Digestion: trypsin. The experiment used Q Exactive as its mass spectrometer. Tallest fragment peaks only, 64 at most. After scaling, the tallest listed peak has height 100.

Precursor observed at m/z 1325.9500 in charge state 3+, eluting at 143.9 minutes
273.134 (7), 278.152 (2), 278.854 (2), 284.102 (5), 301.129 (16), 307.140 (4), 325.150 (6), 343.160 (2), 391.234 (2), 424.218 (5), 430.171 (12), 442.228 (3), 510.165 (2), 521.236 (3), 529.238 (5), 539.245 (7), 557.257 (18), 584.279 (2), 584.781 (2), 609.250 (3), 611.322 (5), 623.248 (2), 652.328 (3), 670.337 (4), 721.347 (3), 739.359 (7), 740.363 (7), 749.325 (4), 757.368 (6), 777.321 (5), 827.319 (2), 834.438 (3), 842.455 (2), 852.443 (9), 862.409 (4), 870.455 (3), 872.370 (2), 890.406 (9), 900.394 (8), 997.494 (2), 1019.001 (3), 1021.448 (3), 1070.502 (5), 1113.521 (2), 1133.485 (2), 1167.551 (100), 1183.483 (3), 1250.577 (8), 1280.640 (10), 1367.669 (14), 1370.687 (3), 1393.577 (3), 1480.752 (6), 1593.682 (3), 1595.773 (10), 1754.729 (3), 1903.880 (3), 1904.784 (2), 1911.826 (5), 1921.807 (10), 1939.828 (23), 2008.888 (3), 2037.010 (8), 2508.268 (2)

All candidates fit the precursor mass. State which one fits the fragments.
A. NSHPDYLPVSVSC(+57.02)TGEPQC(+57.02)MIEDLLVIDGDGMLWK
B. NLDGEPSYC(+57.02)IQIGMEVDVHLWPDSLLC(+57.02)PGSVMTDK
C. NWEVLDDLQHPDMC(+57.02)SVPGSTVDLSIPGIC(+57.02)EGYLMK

Candidate C. Count of matched b and y ions: 1 for A, 2 for B and 22 for C.

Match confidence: very high
Matched peaks: 1167.551 -> y10, 1939.828 -> b16, 557.257 -> internal-PGSTVD, 301.129 -> b2, 1367.669 -> y12, 430.171 -> b3, 1595.773 -> y14, 1280.640 -> y11, 1921.807 -> b16-H2O, 2037.010 -> y19, 900.394 -> y7, 1250.577 -> b10, 740.363 -> y6, 273.134 -> a2, 1480.752 -> y13, 1911.826 -> a16, 284.102 -> b2-NH3, 611.322 -> y5, 529.238 -> b4, 1070.502 -> y9, 1019.001 -> y19++, 442.228 -> internal-PGSTV, 1593.682 -> b13, 872.370 -> b7, 584.781 -> y10++ isotope, 278.152 -> y2, 1113.521 -> b9, 584.279 -> y10++, 510.165 -> internal-C(+57.02)EGY, 391.234 -> y3, 343.160 -> internal-PGST